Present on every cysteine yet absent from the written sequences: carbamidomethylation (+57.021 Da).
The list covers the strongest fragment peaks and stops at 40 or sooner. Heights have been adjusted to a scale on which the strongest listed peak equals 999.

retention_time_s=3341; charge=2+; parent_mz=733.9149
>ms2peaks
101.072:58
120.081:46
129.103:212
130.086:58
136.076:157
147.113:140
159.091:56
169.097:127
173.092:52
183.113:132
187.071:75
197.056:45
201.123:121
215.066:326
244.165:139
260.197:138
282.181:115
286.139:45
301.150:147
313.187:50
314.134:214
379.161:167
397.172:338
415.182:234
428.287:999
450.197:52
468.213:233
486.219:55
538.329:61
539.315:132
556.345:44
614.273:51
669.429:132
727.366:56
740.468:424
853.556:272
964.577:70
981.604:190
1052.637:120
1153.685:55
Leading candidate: (ac)-GDVTAQIALQPALK (prob. 85%)
Mods: acetylation on the N-terminus
Intensity explained: 89%
From protein: Superoxide dismutase [Mn], mitochondrial (SOD2, P04179)
Protein positions: 76-89
Species: Homo sapiens
Measured neutral mass: 1465.815 Da
Order not shown by the fragments: G1-D2, P11-A12
Peak annotations: y4 = 428.287; y7 = 740.468; b4-H2O = 397.172; b2 = 215.066; y8 = 853.556; b4 = 415.182; b5-H2O = 468.213; b3 = 314.134; y1-H2O = 129.103; y9 = 981.604; int TAQ = 301.150; y1 = 147.113; y2 = 260.197; int VT-H2O = 183.113; y5-NH3 = 539.315; y6 = 669.429; int PA = 169.097; int VT = 201.123; y10 = 1052.637; int PAL = 282.181; a2 = 187.071; y9-NH3 = 964.577; y1-NH3 = 130.086; immonium Q = 101.072; b7 = 727.366; y11 = 1153.685; b5 = 486.219; int TA = 173.092; b6 = 614.273; int AQI = 313.187; b2-H2O = 197.056; a3 = 286.139; y5 = 556.345

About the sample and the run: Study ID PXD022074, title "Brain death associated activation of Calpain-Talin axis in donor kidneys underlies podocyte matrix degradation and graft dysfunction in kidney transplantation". The origin of the sample is Homo sapiens. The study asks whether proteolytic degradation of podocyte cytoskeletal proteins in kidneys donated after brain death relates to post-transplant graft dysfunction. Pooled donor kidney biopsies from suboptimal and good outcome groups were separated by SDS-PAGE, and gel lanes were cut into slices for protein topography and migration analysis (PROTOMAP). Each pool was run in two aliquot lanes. The protease here was trypsin. Recorded on Q Exactive HF.